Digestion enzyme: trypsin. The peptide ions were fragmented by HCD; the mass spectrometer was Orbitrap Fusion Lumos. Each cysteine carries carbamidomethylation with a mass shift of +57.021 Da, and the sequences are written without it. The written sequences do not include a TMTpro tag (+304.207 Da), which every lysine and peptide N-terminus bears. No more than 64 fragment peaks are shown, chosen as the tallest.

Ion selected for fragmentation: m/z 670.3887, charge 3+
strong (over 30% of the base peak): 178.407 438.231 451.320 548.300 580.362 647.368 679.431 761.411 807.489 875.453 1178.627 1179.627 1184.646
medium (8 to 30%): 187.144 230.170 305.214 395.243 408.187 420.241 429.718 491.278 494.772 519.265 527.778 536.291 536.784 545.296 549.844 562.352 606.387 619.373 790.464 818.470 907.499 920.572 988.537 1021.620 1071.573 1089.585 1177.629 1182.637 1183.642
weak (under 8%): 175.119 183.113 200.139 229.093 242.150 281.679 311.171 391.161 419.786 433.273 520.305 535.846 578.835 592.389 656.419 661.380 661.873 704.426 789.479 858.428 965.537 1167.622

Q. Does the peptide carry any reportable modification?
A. Nope.

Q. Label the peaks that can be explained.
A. 451.32 y1 +K, 580.36 y2 +E, 679.43 y3 +V, 807.49 y4 +Q, 920.57 y5 +I, 1021.62 y6 +T, 420.24 b1 +D, 491.28 b2 +A, 548.30 b3 +G, 647.37 b4 +V, 761.41 b5 +N, 875.45 b6 +N, 988.54 b7 +L, 1089.59 b8 +T, 562.35 y2-H2O, 281.68 y2-H2O(2+), 789.48 y4-H2O, 790.46 y4-NH3, 395.24 y4-H2O(2+), 858.43 b6-NH3, 1071.57 b8-H2O, 520.31 a3, 619.37 a4, 229.09 int NN, 242.15 int IQ, 305.21 whole tag

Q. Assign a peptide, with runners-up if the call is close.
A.
1. DAGVNNLTIQVEK 99%

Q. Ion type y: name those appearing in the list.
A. y1, y2, y3, y4, y5 and y6.

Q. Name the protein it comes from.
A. Proton-coupled zinc antiporter SLC30A5 (SLC30A5, Q8TAD4), residues 716 to 728.

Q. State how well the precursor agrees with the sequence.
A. By calculation the m/z is 670.3889, which means an error of -0.4 ppm.

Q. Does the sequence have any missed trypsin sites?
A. No site was missed.